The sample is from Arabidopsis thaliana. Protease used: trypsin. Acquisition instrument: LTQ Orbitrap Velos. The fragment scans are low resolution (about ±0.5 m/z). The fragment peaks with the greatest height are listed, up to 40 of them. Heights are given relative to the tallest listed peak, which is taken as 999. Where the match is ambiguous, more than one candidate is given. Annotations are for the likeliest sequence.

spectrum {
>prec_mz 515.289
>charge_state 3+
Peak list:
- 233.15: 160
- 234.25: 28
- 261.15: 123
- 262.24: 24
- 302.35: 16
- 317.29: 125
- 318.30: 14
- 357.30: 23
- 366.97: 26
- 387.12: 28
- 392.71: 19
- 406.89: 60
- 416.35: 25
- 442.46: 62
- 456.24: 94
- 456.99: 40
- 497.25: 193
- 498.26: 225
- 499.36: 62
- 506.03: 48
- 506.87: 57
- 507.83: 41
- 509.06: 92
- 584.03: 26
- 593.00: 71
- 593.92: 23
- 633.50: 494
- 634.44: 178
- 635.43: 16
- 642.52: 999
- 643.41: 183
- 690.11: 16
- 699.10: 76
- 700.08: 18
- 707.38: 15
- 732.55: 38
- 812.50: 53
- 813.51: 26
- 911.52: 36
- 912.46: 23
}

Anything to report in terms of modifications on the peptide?
No, there is none to report.

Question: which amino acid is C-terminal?
That is lysine (K).

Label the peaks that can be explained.
633.50 [y_5] | 317.29 [y_5(2+)] | 732.55 [y_6 +V] | 366.97 [y_6(2+)] | 416.35 [y_7(2+) +V] | 593.00 [y_10(2+) +DHT] | 642.52 [y_11(2+) +V] | 699.10 [y_12(2+) +L] | 261.15 [b_2 +FL] | 812.50 [b_7] | 406.89 [b_7(2+)] | 911.52 [b_8 +V] | 456.24 [b_8(2+)] | 233.15 [a_2] | 634.44 [y_5 isotope] | 912.46 [b_8 isotope]

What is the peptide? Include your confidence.
FLVDHTVVPLFEK (very high)